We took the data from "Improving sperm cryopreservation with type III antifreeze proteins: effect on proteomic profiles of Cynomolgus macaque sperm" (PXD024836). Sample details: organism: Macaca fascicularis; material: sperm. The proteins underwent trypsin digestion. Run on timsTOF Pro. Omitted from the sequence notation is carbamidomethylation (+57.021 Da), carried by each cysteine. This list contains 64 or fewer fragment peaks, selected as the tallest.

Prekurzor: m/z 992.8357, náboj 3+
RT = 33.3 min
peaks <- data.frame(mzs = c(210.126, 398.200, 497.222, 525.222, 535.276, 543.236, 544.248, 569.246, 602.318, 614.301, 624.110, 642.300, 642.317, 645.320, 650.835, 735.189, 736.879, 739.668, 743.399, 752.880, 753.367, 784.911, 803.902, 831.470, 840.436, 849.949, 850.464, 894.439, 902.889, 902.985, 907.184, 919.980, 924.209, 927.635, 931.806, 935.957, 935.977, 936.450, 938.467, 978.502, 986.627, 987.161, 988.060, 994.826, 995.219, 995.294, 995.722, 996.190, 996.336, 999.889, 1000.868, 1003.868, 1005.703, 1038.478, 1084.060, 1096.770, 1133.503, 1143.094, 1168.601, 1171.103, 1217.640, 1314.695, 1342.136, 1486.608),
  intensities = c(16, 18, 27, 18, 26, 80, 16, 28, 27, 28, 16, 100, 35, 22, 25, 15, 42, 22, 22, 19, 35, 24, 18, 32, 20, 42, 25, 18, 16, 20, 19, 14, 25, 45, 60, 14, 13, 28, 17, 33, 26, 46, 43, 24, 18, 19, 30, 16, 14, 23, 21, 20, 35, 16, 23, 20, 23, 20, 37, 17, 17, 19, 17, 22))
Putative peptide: SPDTAAVPAKPAPPATPGAPTSPAEHNWLK
How sure: unlikely
Neutral mass: 2975.485 Da
Assignments: 525.222 (b(6)-H2O) | 543.236 (b(6)) | 602.318 (b(13)^2) | 642.317 (b(7)) | 650.835 (b(14)^2) | 736.879 (b(16)^2) | 752.880 (y(14)^2) | 840.436 (b(19)-H2O^2) | 935.977 (y(18)^2) | 987.161 (precursor-NH3^3) | 1084.060 (y(21)^2) | 1217.640 (y(24)^2)